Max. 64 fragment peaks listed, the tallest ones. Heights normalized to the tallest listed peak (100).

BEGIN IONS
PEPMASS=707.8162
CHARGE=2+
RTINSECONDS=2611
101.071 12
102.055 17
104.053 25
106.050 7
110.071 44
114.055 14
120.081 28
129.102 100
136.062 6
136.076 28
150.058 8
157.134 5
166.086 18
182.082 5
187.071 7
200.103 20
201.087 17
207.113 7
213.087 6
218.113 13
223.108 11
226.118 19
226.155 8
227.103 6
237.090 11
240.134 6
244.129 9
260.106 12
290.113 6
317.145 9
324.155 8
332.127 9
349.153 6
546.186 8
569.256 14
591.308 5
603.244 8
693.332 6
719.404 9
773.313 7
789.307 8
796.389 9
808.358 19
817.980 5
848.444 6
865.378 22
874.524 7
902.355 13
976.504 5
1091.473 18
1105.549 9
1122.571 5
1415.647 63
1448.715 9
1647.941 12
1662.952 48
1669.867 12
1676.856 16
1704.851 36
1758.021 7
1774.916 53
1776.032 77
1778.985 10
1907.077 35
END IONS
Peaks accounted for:
166.086 y1 +F
223.108 y2 +G
324.155 y3 +T
693.332 b6
808.358 b7 +D
865.378 b8 +G
1091.473 b10 +PE
102.055 Imm-E
120.081 Imm-F
136.076 Imm-Y
Putative peptide: RTYGNTDGPETGF
Assignment confidence: 90%
Alternative assignments: none
Calculated monoisotopic mass: 1413.6161 Da
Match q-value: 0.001
Protein: Cyclin-dependent kinase 12 (CDK12, Q9NYV4)
Location: 1336-1348
Protein's organism: Homo sapiens
Likely co-fragmented peptide: KPPKPVSKMRMATPLLMQA (3+), giving y2 218.113, b2 226.155, y3 349.153, b15 1662.952, b16 1776.032, b17 1907.077

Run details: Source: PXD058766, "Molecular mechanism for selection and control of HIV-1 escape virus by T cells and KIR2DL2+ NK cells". Species listed for the study: Homo sapiens and Human immunodeficiency virus 1. Recorded for this sample: strain: CD4.221-C*12:02; material: B lymphoblastoid cells; treatment: HIV-1 NL4-3 PolV472A infection; genotype: virus Pol V472A mutant; time: 3 days post infection; extract: HLA class I peptides (W6/32 immunoprecipitation); fraction: odd fraction pool. The samples were not digested with a protease. Note that the instrument was Q Exactive HF.